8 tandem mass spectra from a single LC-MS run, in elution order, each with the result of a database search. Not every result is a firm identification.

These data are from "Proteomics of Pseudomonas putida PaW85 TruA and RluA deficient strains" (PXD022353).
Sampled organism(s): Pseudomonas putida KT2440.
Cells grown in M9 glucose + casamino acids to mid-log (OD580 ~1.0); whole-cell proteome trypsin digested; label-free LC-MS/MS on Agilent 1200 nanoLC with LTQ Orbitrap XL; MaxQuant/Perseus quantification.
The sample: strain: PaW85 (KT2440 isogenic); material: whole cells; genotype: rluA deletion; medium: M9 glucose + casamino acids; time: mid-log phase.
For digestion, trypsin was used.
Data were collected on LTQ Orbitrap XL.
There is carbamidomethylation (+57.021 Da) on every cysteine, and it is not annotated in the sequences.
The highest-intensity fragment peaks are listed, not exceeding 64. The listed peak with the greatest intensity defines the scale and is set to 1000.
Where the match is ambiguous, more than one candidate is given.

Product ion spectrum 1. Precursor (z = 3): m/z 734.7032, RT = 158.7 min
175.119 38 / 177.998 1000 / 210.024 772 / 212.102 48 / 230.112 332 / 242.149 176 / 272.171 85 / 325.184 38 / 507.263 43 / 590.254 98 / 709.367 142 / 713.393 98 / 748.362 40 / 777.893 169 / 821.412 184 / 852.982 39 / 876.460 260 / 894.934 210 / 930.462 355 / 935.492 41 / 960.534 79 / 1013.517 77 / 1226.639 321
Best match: GATLAFSHGFSIHYN(deam)QVVPR - 60%; else GATLAFSHGFSIHYNQ(deam)VVPR - 35%
Observed mass: 2201.088 Da
Assigned peaks, assuming the first:
- y1 +R, 175.12
- y2 +P, 272.17
- y6, 713.39
- y7 +Y, 876.46
- y8 +H, 1013.52
- y8(2+), 507.26
- y12(2+), 709.37
- y13(2+) +H, 777.89
- y14(2+) +S, 821.41
- y15(2+) +F, 894.93
- y16(2+) +A, 930.46
- b3 +GAT, 230.11
- b3-H2O, 212.10
- b4-H2O, 325.18

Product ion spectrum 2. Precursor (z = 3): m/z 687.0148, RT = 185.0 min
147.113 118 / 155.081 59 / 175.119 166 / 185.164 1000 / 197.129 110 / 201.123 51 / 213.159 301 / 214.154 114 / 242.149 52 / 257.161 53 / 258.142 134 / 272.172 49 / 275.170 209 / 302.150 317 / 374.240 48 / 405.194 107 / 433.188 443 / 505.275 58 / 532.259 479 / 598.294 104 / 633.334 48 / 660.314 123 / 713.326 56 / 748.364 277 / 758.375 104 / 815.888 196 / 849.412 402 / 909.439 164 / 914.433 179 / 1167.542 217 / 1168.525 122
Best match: QISVDGEDFLLKDYYPR as its M+1 isotope - 90%
Bond coverage: 7 of 16; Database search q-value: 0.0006; Observed mass: 2058.023 Da (M+1 peak)
Assigned peaks:
- y1 +R, 175.12
- y2 +P, 272.17
- y4 +YY, 598.29
- y5 +D, 713.33
- y12(2+), 758.38
- y13(2+) +D, 815.89
- b2 +QI, 242.15
- a2, 214.15

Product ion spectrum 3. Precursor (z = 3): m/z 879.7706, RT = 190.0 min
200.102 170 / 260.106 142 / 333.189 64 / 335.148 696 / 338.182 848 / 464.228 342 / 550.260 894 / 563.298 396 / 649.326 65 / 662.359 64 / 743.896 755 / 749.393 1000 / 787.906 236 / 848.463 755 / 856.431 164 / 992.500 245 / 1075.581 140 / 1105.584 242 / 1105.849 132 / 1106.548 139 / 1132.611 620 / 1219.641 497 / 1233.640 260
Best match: M(ox)QEELANAEVTGQSGGGLVSVVMTGR as its M+1 isotope - 80%; else M(ox)QEELAN(deam)AEVTGQSGGGLVSVVMTGR - 5%; else something else - 15%
Observed mass: 2636.290 Da (M+1 peak)
Assigned peaks, assuming the first:
- y3 +TGR, 333.19
- y4 +M, 464.23
- y5 +V, 563.30
- y6 +V, 662.36
- y7 +S, 749.39
- y8 +V, 848.46
- y11 +GGL, 1075.58
- y12 +G, 1132.61
- y13 +S, 1219.64

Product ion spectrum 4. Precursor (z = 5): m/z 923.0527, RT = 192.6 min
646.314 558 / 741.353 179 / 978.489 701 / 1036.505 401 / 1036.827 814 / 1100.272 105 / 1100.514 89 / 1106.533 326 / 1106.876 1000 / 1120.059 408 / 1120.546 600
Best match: VIEHFDVHWQPLPDYNLEHPADPFRPYGTTPGHALEWAR as its M+3 isotope - 55%; else something else - 45%
Observed mass: 4610.227 Da (M+3 peak)
Assigned peaks:
- y17(2+), 978.49
- y20(2+) +PAD, 1120.06
- y27(3+), 1036.51
- y29(3+) +PL, 1106.53
- b6, 741.35
- b10(2+), 646.31
- y10-NH3, 1120.55
- y29(3+) isotope, 1106.88

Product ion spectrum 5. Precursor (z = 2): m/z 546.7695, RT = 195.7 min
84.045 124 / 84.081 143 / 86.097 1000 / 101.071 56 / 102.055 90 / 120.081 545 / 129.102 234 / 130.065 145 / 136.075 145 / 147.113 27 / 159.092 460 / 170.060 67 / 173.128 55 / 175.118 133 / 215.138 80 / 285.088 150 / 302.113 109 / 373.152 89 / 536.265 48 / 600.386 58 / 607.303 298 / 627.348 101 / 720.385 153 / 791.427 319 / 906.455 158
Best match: WN(deam)ALAMVMR - 99%
Bond coverage: 6 of 8; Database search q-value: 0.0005; Observed mass: 1091.524 Da
Assigned peaks:
- y1 +R, 175.12
- y4 +MVM, 536.27
- y5 +A, 607.30
- y6 +L, 720.39
- y7 +A, 791.43
- y8 +N(deam), 906.46
- b2 +WN(deam), 302.11
- b3 +A, 373.15
- b2-NH3, 285.09
- Imm-L/I, 86.10
- Imm-W, 159.09

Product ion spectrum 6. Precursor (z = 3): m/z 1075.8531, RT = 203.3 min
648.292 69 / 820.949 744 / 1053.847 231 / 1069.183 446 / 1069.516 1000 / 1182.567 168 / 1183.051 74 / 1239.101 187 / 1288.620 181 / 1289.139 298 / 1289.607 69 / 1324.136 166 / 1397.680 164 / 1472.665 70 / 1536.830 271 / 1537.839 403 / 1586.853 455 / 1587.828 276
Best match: EGDKFAVLTDILGDEDHLGDM(ox)DFKVAGTAK as its M+2 isotope - 60%; else something else - 40%
Observed mass: 3224.537 Da (M+2 peak)
Assigned peaks:
- y22(2+), 1182.57
- y23(2+) +L, 1239.10
- y24(2+) +V, 1288.62
- y25(2+) +A, 1324.14
- y26(2+) +F, 1397.68
- b6, 648.29
- parent-CH4SO(3+), 1053.85
- parent-H2O(3+), 1069.18
- parent-NH3(3+), 1069.52

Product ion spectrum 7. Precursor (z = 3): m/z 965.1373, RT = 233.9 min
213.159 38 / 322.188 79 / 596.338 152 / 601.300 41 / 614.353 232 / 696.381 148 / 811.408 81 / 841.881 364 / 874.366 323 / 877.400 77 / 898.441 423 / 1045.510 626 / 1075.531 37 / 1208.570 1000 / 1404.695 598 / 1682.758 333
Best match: LVTQATPQQN(deam)GSFNPVYFSDQFVFR as its M+2 isotope - 65%; else LVTQATPQQNGSFN(deam)PVYFSDQFVFR as its M+2 isotope - 15%; else something else - 20%
Observed mass: 2892.390 Da (M+2 peak)
Assigned peaks, assuming the first:
- y2 +FR, 322.19
- y5 +QFV, 696.38
- y6 +D, 811.41
- y7 +S, 898.44
- y8 +F, 1045.51
- y9 +Y, 1208.57
- y11 +PV, 1404.70
- b2 +LV, 213.16
- b6, 614.35
- b6-H2O, 596.34

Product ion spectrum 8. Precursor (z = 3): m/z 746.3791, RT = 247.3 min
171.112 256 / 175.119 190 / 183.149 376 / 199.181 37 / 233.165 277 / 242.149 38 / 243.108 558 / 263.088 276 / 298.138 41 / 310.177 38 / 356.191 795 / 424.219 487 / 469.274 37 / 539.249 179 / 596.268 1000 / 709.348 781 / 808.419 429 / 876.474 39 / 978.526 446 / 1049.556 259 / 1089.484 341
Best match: NQLLGSMTDEVAGLVLGN(deam)NYK - 80%; else NQLLGSMTDEVAGLVLGNN(deam)YK - 20%
Observed mass: 2236.115 Da
Assigned peaks, assuming the first:
- y2 +YK, 310.18
- y3 +N, 424.22
- y4 +N(deam), 539.25
- y5 +G, 596.27
- y6 +L, 709.35
- y7 +V, 808.42
- y9 +GL, 978.53
- y10 +A, 1049.56
- b2 +NQ, 243.11
- b3 +L, 356.19
- b4 +L, 469.27
- b10, 1089.48
- LG internal, 171.11
- QL internal, 242.15